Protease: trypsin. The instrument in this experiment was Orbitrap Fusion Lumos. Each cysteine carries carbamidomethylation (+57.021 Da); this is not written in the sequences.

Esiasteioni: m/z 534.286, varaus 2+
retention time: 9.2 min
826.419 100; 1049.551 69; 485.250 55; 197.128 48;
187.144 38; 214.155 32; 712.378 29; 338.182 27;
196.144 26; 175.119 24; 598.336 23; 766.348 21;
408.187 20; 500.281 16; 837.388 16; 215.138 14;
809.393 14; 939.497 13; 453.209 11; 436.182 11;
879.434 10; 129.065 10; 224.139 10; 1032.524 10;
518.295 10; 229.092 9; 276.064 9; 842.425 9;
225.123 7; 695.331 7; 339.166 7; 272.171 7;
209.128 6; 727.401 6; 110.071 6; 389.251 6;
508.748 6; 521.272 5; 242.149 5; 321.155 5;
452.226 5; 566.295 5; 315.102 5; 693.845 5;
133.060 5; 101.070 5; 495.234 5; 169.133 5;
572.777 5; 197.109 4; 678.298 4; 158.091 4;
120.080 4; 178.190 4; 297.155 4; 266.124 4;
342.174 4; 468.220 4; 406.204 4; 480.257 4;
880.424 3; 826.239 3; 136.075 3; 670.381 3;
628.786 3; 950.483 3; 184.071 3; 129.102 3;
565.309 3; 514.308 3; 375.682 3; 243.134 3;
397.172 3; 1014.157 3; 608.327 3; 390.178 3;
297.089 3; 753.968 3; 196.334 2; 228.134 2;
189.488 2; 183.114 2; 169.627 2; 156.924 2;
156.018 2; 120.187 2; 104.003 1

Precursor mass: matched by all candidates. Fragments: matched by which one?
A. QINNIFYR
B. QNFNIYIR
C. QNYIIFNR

QINNIFYR, listed as A.

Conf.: 99%
Peak labels: 175.12 (y1+) | 338.18 (y2+) | 485.25 (y3+) | 598.34 (y4+) | 712.38 (y5+) | 826.42 (y6+) | 939.50 (y7+) | 242.15 (b2+) | 158.09 (y1-NH3+) | 321.16 (y2-NH3+) | 468.22 (y3-NH3+) | 809.39 (y6-NH3+) | 224.14 (b2-H2O+) | 225.12 (b2-NH3+) | 339.17 (b3-NH3+) | 452.23 (b4-H2O+) | 453.21 (b4-NH3+) | 565.31 (b5-H2O+) | 566.30 (b5-NH3+) | 101.07 (a1+) | 214.16 (a2+) | 228.13 (int(IN)) | 229.09 (int(NN)) | 342.17 (int(INN)) | 120.08 (immonium F) | 136.08 (immonium Y)